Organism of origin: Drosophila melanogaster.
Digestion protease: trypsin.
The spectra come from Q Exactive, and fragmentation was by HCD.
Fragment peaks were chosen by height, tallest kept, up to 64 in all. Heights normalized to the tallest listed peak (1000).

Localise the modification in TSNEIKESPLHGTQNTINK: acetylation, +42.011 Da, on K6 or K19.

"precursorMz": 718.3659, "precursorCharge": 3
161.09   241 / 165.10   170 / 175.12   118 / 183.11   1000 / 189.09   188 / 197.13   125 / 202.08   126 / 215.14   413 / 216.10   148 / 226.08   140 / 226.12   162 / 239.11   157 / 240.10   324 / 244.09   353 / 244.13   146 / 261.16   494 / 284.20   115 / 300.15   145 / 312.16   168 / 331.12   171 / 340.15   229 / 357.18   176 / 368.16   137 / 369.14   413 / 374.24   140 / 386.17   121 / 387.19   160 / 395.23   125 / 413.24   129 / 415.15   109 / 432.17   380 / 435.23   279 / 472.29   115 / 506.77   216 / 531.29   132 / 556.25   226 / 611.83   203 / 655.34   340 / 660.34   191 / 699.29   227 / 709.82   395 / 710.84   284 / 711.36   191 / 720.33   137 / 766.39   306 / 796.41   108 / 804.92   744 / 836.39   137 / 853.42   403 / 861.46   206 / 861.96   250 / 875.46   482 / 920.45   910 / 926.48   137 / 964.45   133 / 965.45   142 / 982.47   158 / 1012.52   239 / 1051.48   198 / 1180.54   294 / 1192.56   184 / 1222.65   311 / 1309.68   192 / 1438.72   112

Site = K6; peptide = TSNEIK[Acetyl]ESPLHGTQNTINK. y2+ at 261.16, y8+ at 875.46 and y11+ at 1222.65 can be explained by K6 but not by K19.

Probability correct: 99%
Peak labels: 804.92 [y14++], 261.16 [y2+], 875.46 [y8+], 432.17 [b4+], 655.34 [y12++], 1222.65 [y11+], 861.96 [y15++ isotope], 161.09 [a2+], 1012.52 [y9+], 506.77 [y9++], 861.46 [y15++], 611.83 [y11++], 1309.68 [y12+], 711.36 [y13-NH3++], 189.09 [b2+], 357.18 [int. NEI], 331.12 [int. SNE], 387.19 [int. K[Acetyl]ES], 244.13 [y2-NH3+], 374.24 [y3+], 413.24 [int. EIK[Acetyl]], 395.23 [int. EIK[Acetyl]-H2O], 1438.72 [y13+], 415.15 [b4-NH3+], 796.41 [y14-NH3++]